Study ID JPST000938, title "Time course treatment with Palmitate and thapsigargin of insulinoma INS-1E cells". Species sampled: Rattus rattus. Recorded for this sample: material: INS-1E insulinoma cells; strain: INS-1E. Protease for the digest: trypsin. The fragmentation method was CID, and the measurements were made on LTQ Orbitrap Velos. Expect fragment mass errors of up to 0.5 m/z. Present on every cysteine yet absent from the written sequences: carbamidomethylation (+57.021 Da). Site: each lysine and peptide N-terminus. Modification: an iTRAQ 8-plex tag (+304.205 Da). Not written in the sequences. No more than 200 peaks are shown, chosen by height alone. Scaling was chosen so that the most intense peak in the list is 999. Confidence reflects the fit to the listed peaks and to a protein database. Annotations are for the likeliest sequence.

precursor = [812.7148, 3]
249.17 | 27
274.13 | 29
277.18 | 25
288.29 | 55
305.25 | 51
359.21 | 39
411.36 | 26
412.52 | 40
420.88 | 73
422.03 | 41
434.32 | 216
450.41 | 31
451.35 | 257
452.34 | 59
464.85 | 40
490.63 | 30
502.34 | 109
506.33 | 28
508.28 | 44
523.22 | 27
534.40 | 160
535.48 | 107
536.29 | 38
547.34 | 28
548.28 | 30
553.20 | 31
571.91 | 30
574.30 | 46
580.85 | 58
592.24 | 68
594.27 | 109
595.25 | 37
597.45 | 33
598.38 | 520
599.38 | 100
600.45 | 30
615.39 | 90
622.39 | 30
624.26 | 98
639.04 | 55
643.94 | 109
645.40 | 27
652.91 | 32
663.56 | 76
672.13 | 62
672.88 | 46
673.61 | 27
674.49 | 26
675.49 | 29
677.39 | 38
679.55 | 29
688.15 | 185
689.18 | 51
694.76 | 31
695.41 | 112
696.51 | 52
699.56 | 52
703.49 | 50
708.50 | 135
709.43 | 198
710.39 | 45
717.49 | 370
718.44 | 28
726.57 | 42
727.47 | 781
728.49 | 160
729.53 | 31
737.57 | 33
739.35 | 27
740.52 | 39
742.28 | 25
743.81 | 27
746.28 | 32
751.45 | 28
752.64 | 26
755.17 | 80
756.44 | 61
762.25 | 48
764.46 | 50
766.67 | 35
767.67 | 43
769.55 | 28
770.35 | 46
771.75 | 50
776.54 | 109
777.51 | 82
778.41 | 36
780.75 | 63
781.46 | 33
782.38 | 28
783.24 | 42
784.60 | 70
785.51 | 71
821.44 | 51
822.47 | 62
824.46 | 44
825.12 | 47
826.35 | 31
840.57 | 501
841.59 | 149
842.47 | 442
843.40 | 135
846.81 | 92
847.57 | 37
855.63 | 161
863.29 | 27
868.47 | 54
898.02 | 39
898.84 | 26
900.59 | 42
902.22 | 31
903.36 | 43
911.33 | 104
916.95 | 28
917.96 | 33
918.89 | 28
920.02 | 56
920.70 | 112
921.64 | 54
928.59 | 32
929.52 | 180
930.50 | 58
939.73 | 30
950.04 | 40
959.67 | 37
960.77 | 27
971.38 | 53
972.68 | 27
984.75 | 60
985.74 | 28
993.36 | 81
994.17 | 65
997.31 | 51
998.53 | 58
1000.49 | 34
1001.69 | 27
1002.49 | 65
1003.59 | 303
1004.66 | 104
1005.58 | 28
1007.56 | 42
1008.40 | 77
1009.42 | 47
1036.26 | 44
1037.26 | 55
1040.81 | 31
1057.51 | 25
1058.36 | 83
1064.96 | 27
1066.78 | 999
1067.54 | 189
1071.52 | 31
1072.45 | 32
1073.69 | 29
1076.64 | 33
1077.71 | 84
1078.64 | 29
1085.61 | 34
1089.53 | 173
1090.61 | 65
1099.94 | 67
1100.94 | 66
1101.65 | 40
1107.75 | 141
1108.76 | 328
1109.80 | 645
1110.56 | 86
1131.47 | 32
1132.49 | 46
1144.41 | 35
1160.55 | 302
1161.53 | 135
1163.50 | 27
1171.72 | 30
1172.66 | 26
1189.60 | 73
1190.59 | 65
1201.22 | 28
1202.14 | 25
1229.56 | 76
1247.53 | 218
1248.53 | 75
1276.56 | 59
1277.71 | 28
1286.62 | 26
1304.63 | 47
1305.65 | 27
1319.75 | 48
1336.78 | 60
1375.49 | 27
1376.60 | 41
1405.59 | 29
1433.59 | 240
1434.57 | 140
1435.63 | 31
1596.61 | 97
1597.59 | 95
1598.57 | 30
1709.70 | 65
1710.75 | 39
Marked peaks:
727.47 y3
598.38 y2
840.57 y4
842.47 b4
717.49 b10++
1003.59 y5
1160.55 b7
451.35 y1
1433.59 b10
1247.53 b8
434.32 b1
709.43 y3-H2O
929.52 b5
1089.53 b6
855.63 b12++
728.49 y3 13C
841.59 y4 13C
1434.57 b10 13C
1161.53 b7 13C
843.40 b4 13C
708.50 b10-H2O++
695.41 b3
502.34 y5++
643.94 b9-H2O++
594.27 b2
1004.66 y5 13C
599.38 y2 13C
624.26 b8++
1596.61 b11
1597.59 b11 13C
615.39 b8-H2O++
1248.53 b8 13C
1189.60 y7
1090.61 b6 13C
1190.59 y7 13C
1709.70 b12
452.34 y1 13C
930.50 b5 13C
696.51 b3 13C
1304.63 b9
824.46 b4-H2O
1710.75 b12 13C
677.39 b3-H2O
595.25 b2 13C
1071.52 b6-H2O
1305.65 b9 13C
Best hit: ECTFSCASGEYLEM(+15.99)K, probability 99%
Modified residues: oxidation on M14 | Bond coverage: 14 of 14